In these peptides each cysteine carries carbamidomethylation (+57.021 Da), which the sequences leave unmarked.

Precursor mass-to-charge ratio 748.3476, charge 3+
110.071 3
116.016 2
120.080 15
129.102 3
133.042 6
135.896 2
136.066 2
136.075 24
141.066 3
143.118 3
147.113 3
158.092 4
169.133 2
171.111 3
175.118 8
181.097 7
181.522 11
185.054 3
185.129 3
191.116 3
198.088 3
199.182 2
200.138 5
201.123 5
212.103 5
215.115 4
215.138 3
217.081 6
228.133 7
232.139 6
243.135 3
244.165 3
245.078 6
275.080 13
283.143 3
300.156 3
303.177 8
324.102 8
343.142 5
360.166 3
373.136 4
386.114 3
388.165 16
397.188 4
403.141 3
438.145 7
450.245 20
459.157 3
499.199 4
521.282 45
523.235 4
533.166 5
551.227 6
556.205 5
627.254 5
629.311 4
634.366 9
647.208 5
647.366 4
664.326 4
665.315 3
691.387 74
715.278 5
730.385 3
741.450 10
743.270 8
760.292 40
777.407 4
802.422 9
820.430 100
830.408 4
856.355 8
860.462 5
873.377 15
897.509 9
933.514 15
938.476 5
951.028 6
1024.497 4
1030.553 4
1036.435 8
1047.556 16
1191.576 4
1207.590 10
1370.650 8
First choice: DEQCNIIYCNIEGIAFAGR
Conf.: 0.99
Elemental formula: C95H147N27O32S2
Error: +2.8 ppm
Share of listed intensity explained: 76%
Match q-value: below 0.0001
Species: Toxoplasma gondii
Labelled peaks: [(820.43, "y8"), (691.39, "y7"), (521.28, "y5"), (760.29, "b6"), (136.08, "immonium Y"), (450.25, "y4"), (388.17, "int CNI"), (1047.56, "y10"), (120.08, "immonium F"), (873.38, "b7"), (933.51, "y9"), (275.08, "int CN"), (1207.59, "y11"), (634.37, "y6"), (802.42, "y8-H2O"), (743.27, "b6-NH3"), (175.12, "y1"), (1036.44, "b8"), (324.10, "int YC"), (303.18, "y3"), (1370.65, "y12"), (856.36, "b7-NH3"), (438.15, "int YCN"), (228.13, "int NI"), (133.04, "immonium C(cam)"), (217.08, "a2"), (232.14, "y2"), (551.23, "int IYCN"), (245.08, "b2"), (647.21, "b5"), (533.17, "b4"), (200.14, "int NI-CO"), (373.14, "b3"), (158.09, "y1-NH3"), (215.12, "y2-NH3"), (215.14, "int IE-CO"), (143.12, "int GI-CO"), (243.14, "int IE"), (403.14, "int QCN"), (185.13, "int IA"), (171.11, "int GI"), (300.16, "int IEG")]

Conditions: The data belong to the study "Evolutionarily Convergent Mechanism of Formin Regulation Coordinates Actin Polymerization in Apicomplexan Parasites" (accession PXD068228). The sample was taken from Toxoplasma gondii ME49. Experimental condition: strain: ME49; extract: in-gel tryptic digest. enzyme=trypsin. The mass spectrometer used for acquisition was Orbitrap Eclipse.